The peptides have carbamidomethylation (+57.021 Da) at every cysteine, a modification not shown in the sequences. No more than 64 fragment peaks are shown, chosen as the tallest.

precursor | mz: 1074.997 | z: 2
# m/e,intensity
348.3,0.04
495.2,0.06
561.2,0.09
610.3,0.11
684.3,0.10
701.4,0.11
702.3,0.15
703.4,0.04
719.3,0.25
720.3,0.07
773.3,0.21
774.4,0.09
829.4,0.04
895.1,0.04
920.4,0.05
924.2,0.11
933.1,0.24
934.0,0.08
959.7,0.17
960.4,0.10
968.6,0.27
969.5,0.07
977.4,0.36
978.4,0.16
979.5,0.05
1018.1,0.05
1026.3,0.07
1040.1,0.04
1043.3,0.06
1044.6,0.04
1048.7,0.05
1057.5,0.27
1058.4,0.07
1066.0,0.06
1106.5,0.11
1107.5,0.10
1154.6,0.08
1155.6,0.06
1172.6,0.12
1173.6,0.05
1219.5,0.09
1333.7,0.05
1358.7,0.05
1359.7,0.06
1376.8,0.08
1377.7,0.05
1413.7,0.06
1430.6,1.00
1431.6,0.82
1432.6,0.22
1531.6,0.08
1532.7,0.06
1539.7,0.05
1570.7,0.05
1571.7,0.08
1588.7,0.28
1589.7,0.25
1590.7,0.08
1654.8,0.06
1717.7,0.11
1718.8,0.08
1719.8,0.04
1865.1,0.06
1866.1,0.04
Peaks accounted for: y3 (348.3), y4 (495.2), b5 (561.2), y5 (610.3), b7-H2O (701.4), b7-NH3 (702.3), b7-NH3 13C (703.4), b7 (719.3), b7 13C (720.3), y6 (773.3), y6 13C (774.4), y7 (920.4), y16++ (933.1), y17-H2O++ (959.7), y8-NH3 (960.4), y17++ (968.6), y8 (977.4), y8 13C (978.4), y18++ (1018.1), prec-H2O++ (1066.0), y9 (1106.5), y9 13C (1107.5), b11-H2O (1154.6), b11 (1172.6), b11 13C (1173.6), y10 (1219.5), y11 (1333.7), b13-H2O (1358.7), b13-NH3 (1359.7), b13 (1376.8), b13 13C (1377.7), y12-NH3 (1413.7), y12 (1430.6), y12 13C (1431.6), y13 (1531.6), y13 13C (1532.7), b14 (1539.7), y14-H2O (1570.7), y14-NH3 (1571.7), y14 (1588.7), y14 13C (1589.7), b15 (1654.8), y15 (1717.7), y15 13C (1718.8)
Proposed sequence: NVAFEGTPNLEGFYDFNSK
Reliability: 0.99
PTMs: none
Elemental formula: C98H137N23O32
Theoretical neutral mass: 2147.9800 Da
Matched intensity: 80%
Backbone bonds with an ion: 16 of 18
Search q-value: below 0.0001

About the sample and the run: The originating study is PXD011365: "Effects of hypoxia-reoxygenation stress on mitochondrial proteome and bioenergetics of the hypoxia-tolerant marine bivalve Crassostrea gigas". Source organism: Magallana gigas. Conditions of this sample: material: gill mitochondria; extract: phosphoprotein-enriched mitochondrial proteins. The proteins underwent trypsin digestion. The fragment scans are low resolution (about ±0.5 m/z).